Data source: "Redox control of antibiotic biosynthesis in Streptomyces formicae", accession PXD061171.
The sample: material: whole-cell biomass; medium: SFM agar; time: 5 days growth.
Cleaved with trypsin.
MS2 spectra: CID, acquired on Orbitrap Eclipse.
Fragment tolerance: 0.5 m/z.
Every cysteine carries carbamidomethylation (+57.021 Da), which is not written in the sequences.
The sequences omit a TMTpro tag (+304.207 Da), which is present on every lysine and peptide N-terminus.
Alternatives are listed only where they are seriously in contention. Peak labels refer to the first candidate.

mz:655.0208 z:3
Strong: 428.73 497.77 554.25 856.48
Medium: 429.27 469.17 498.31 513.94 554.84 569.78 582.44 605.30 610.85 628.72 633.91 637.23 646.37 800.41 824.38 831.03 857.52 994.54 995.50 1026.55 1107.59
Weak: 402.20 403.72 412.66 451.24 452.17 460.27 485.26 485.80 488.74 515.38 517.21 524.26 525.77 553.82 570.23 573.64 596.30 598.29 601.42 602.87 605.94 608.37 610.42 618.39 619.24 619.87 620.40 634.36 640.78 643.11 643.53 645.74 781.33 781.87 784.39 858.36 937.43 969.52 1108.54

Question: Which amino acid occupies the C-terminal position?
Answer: Arginine (R).

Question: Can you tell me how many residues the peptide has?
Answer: 15 residues long.

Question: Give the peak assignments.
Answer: 402.20 [y3 +VQR]; 515.38 [y4 +I]; 856.48 [y7 +PDE]; 428.73 [y7++]; 969.52 [y8 +L]; 485.26 [y8++]; 1026.55 [y9 +G]; 513.94 [y9++]; 608.37 [b3 +M(+15.99)VG]; 824.38 [b5 +SE]; 937.43 [b6 +L]; 994.54 [b7 +G]; 497.77 [b7++]; 1107.59 [b8 +L]; 554.25 [b8++]; 602.87 [b9++ +P]; 831.03 [b13++]; 857.52 [y7 iso1]; 995.50 [b7 iso1]; 1108.54 [b8 iso1]

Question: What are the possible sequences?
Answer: M(+15.99)VGSELGLPDEIVQR
Estimated confidence: very high

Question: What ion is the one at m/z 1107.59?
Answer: m/z: 1107.59 | Ion: b8 | Description: the first 8 residues (MVGSELGL), charge 1+

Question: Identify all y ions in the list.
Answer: y3, y4, y7, y8 and y9.

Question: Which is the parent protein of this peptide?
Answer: GMP synthase [glutamine-hydrolyzing] (guaA, A0A291QE45), residues 386 to 400.